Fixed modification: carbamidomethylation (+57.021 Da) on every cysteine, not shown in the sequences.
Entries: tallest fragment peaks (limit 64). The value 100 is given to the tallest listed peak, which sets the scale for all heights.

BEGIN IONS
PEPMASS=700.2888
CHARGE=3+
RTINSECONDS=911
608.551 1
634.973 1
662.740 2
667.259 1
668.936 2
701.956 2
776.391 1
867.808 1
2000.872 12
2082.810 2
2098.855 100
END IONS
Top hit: RHCAPS[Phospho]PDRS[Phospho]PELSSSR
Probability correct: 30%
Also possible: RHCAPS[Phospho]PDRSPELSS[Phospho]SR, 5%; RHCAPS[Phospho]PDRSPELS[Phospho]SSR, 5%; RHCAPS[Phospho]PDRSPELSSS[Phospho]R, 5%
The doubt is over which residue is modified.
Annotation for the first candidate: b_10^2 662.740, p 2098.855

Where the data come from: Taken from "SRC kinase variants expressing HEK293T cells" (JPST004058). The sample material stems from Homo sapiens. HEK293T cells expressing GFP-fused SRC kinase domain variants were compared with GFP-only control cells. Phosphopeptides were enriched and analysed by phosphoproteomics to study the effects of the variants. The sample: strain: HEK293T; material: cell lysate; extract: TiO2 phosphopeptide enrichment. Peptides were generated by digestion with trypsin.